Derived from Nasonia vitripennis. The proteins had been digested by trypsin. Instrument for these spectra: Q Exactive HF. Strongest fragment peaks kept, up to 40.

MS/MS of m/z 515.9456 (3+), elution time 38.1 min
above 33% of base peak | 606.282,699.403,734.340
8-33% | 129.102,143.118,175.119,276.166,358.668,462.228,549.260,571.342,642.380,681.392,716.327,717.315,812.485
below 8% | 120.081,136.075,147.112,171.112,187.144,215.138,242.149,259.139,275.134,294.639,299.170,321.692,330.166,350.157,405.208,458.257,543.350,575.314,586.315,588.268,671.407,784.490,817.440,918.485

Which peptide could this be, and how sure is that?
KSELLAGIQGSGETR (secure)

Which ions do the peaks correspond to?
  175.119 y1 +R
  276.166 y2 +T
  405.208 y3 +E
  462.228 y4 +G
  549.260 y5 +S
  275.134 y5 2+
  606.282 y6 +G
  734.340 y7 +Q
  458.257 b4
  571.342 b5 +L
  642.380 b6 +A
  321.692 b6 2+
  699.403 b7 +G
  812.485 b8 +I
  259.139 y2-NH3
  588.268 y6-H2O
  294.639 y6-H2O 2+
  716.327 y7-H2O
  717.315 y7-NH3
  358.668 y7-H2O 2+
  681.392 b7-H2O
  543.350 a5
  671.407 a7
  784.490 a8
  143.118 internal GI-CO
  171.112 internal GI
  242.149 internal IQ
  299.170 internal GIQ
  330.166 internal SEL